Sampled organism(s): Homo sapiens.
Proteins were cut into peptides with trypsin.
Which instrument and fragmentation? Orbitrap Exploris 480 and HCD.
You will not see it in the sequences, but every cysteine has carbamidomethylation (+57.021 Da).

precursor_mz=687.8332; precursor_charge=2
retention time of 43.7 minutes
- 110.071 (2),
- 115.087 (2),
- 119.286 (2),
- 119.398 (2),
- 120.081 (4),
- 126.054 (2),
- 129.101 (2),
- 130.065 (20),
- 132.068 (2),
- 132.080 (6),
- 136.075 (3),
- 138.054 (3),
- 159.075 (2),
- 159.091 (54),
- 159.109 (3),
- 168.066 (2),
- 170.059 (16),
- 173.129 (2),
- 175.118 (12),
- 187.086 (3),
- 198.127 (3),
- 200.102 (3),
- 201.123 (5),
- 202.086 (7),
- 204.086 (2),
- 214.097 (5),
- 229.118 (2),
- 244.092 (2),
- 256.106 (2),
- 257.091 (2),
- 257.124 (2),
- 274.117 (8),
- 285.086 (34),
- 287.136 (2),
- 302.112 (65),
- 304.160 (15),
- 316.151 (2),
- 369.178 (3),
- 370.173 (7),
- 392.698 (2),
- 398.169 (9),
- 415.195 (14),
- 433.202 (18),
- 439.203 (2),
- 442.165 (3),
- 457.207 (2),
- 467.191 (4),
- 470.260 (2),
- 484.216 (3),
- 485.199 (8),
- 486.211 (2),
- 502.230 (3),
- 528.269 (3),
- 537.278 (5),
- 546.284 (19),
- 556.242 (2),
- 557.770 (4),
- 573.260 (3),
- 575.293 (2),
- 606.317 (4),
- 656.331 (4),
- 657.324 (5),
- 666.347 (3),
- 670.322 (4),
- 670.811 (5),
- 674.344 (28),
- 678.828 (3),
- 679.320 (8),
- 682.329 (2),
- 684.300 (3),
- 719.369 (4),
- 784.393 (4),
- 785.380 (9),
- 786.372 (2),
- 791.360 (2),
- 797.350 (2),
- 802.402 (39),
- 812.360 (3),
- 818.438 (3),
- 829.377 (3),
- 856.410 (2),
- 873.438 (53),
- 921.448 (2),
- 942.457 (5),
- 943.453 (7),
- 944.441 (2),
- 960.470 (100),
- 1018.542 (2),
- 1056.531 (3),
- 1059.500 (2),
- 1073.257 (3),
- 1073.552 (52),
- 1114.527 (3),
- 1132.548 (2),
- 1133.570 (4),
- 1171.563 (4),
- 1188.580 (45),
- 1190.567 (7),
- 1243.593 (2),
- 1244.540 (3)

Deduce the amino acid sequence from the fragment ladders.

Since the precursor at m/z 687.8332 has charge 2+, its neutral mass is 1373.652 Da.

Reading from the C-terminal end, the y series starts at water plus a proton (19.018):
y1 175.118: +156.100 = R
y2 304.160: +129.042 = E
y3 433.202: +129.042 = E
y4 546.284: +113.082 = L/I
y5 674.344: +128.060 = Q
y6 802.402: +128.058 = Q
y7 873.438: +71.036 = A
y8 960.470: +87.032 = S
y9 1073.552: +113.082 = L/I
y10 1188.580: +115.028 = D
The whole peptide (MH+) lies 186.08 above the last y ion, matching W

The b series goes from the N-terminus, and its starting value is a proton (1.007):
b2 302.112: +301.105 = perhaps D + W (order unknown)
b3 415.195: +113.083 = L/I
b4 502.230: +87.035 = S
b5 573.260: +71.030 = A
b7 829.377: +256.117 = a mass that would fit Q + Q
b8 942.457: +113.080 = L/I
MH+ minus water minus the last b ion: 414.19 = a gap, not read here

Match: WDLSAQQIEER, calculated mass 1373.658 Da. These steps cannot tell L from I.

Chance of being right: 99%
Fragment annotation: 960.470: y(8), 302.112: b(2), 159.091: immonium W, 873.438: y(7), 1073.552: y(9), 1188.580: y(10), 802.402: y(6), 674.344: y(5), 546.284: y(4), 433.202: y(3), 304.160: y(2), 415.195: b(3), 175.118: y(1), 785.380: y(6)-NH3, 679.320: prec-NH3^2+, 274.117: a(2), 942.457: b(8), 201.123: int LS, 537.278: y(9)^2+, 656.331: y(5)-H2O, 784.393: y(6)-H2O, 1171.563: y(10)-NH3, 484.216: b(4)-H2O, 573.260: b(5), 678.828: prec-H2O^2+, 1056.531: y(9)-NH3, 502.230: b(4), 200.102: int AQ, 829.377: b(7), 684.300: b(6)-NH3, 812.360: b(7)-NH3, 528.269: y(4)-H2O, 159.075: int SA, 316.151: int DLS, 856.410: y(7)-NH3, 229.118: int DL, 287.136: y(2)-NH3, 392.698: y(6)-H2O^2+, 173.129: int LS-CO, 257.124: int QQ